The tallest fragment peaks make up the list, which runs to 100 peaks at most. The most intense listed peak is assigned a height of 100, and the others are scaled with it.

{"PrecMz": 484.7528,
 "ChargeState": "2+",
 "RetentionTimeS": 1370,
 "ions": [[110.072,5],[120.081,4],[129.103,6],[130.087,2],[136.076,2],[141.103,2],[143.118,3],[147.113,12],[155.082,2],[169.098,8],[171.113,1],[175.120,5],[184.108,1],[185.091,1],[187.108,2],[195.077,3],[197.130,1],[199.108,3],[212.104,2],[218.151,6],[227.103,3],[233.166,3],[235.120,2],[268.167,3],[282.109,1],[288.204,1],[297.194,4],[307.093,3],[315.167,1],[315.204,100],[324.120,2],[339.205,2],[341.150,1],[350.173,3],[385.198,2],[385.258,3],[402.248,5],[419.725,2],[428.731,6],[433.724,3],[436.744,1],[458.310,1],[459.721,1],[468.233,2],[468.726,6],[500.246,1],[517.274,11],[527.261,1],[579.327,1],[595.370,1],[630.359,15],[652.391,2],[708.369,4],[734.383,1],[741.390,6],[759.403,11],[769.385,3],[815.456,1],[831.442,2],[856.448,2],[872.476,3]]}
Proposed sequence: HPSFDPIR, good, 90%
PTMs: none | Molecular formula: C44H65N13O12 | Error: +3.6 ppm | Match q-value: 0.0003 | Protein match: MIOREX complex component 12 (MRX12, P47084) | Neutral mass: 967.491 Da | Order not shown by the fragments: S3-D5
Identified fragments: 110.072 (imm. H); 120.081 (imm. F); 175.120 (y1); 235.120 (b2); 288.204 (y2); 341.150 (b6++); 385.258 (y3); 734.383 (y6); 831.442 (y7)
Another precursor seems to contribute: NPEIDNLR/2 at m/z 485.75, with 212.104 (b2); 402.248 (y3); 517.274 (y4); 630.359 (y5); 759.403 (y6)

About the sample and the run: The sample was obtained from Saccharomyces cerevisiae. Sample details: material: mitochondria; genotype: wild type; method: Orbitrap Exploris 480, DDA positive mode. Digestion of the proteins employed trypsin. Fragmentation = HCD.